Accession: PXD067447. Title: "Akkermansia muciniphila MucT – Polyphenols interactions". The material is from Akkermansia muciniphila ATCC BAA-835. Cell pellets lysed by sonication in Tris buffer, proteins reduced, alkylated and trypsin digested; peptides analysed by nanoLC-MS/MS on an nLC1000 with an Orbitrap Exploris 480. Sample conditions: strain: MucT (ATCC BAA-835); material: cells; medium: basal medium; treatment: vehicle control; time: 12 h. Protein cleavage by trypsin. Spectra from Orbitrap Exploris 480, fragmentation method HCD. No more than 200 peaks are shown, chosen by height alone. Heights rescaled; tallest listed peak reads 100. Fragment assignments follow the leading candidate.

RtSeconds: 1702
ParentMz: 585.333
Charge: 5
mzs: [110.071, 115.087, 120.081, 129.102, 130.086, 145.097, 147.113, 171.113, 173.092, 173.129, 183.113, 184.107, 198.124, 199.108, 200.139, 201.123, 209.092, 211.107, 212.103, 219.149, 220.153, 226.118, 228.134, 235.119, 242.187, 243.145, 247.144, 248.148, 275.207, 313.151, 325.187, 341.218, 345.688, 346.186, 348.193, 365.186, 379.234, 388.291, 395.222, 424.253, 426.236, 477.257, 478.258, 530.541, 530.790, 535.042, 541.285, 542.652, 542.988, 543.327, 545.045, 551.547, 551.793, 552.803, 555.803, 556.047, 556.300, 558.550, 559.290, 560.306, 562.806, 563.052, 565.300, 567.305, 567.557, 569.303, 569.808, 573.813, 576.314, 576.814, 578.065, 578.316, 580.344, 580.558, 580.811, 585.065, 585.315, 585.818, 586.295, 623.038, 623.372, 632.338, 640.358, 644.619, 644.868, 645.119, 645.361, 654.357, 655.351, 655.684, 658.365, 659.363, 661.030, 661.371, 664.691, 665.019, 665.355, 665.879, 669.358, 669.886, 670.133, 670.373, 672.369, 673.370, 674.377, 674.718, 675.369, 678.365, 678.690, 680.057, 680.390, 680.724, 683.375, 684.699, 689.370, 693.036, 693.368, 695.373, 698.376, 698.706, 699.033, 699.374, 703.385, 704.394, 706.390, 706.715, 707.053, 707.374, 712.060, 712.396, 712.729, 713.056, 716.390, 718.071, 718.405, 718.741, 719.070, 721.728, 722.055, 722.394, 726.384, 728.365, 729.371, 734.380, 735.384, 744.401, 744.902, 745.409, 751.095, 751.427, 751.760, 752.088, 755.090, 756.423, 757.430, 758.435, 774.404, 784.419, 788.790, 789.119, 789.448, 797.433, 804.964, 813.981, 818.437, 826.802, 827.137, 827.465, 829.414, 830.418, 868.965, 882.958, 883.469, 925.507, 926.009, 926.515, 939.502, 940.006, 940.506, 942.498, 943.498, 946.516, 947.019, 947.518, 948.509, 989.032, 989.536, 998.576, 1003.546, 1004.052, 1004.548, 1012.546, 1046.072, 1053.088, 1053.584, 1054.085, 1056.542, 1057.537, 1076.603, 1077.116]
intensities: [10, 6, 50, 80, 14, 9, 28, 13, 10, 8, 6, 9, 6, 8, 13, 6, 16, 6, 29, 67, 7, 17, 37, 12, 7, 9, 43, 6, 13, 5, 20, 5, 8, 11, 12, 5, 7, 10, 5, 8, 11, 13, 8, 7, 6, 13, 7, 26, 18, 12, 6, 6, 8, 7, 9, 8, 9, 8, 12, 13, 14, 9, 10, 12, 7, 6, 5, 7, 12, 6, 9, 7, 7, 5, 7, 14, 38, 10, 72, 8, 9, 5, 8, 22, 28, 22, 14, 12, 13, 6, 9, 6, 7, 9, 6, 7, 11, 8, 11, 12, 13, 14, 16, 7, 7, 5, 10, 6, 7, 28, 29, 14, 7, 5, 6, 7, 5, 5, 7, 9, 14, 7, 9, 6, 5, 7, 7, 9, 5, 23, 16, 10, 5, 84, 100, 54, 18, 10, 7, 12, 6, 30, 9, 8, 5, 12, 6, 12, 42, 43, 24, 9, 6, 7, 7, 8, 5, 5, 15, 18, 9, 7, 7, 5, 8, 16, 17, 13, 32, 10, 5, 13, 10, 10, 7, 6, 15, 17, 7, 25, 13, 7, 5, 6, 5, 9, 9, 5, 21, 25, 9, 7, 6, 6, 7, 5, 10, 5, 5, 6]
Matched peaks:
147.113  y1 +K
275.207  y2 +K
388.291  y3 +L
542.652  y14³⁺
580.344  y15³⁺ +L
623.038  y16³⁺ +Q
680.057  y18³⁺ +GN
1076.603  y19²⁺ +N
718.071  y19³⁺
751.095  y20³⁺ +V
788.790  y21³⁺ +L
826.802  y22³⁺ +N
247.144  b2 +FV
348.193  b3 +T
559.290  b5 +PN
672.369  b6 +L
942.498  b9 +VNG
1056.542  b10 +N
129.102  y1-H2O
130.086  y1-NH3
756.423  y13-NH3²⁺
804.964  y14-NH3²⁺
541.285  b5-H2O
654.357  b6-H2O
655.351  b6-NH3
1053.088  b19-H2O²⁺
219.149  a2
313.151  int TPN
325.187  int PNL
424.253  int PNLV
426.236  int TPNL
120.081  imm(F)
220.153  a2 iso1
248.148  b2 iso1
542.988  y14³⁺ iso1
543.327  y14³⁺ iso2
623.372  y16³⁺ iso1
673.370  b6 iso1
680.390  y18³⁺ iso1
680.724  y18³⁺ iso2
718.405  y19³⁺ iso1
718.741  y19³⁺ iso2
719.070  y19³⁺ iso3
751.427  y20³⁺ iso1
751.760  y20³⁺ iso2
752.088  y20³⁺ iso3
789.119  y21³⁺ iso1
789.448  y21³⁺ iso2
827.137  y22³⁺ iso1
827.465  y22³⁺ iso2
943.498  b9 iso1
1053.584  b19-H2O²⁺ iso1
1054.085  b19-H2O²⁺ iso2
1057.537  b10 iso1
Best match: FVTPNLVNGNQLPARPFRTDTPVLKK
Probability: 99%
Alternative assignments: none close
Matched intensity: 43%
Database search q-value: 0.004
Taxon: Akkermansia muciniphila
Measured neutral mass: 2921.629 Da